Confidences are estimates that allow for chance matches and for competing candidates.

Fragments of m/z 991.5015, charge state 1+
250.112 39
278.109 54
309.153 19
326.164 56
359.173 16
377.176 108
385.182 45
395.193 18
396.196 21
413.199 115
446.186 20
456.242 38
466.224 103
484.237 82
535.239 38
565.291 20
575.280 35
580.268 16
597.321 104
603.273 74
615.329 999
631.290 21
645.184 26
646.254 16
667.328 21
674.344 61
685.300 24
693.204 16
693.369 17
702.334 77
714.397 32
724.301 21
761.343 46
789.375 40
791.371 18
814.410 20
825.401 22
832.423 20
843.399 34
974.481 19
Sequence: NYVPEVSAL
Reliability: confident
Modifications: none; Molecular formula: C45H70N10O15; Monoisotopic mass: 990.5022 Da; Error: -8.1 ppm; Bond coverage: 5 of 8; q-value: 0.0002; Organism: Homo sapiens; Observed mass: 990.494 Da
Fragment annotation:
a2: 250.112
b2: 278.109
VPE internal: 326.164
b3: 377.176
PEVS internal: 413.199
PEVSA internal: 484.237
a5: 575.280
y6-H2O: 597.321
b5: 603.273
y6: 615.329
a6: 674.344
b6-NH3: 685.300
b6: 702.334
y7: 714.397
b7: 789.375
b8-NH3: 843.399
p-NH3: 974.481

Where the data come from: Species: Homo sapiens. Sample conditions: material: pleural effusion cells; clinical group: epithelioid malignant pleural mesothelioma; extract: HLA class I peptides (W6/32 immunoprecipitation). Enzyme field: none; sample not digested. These spectra were measured on Bruker Daltonics timsTOF series.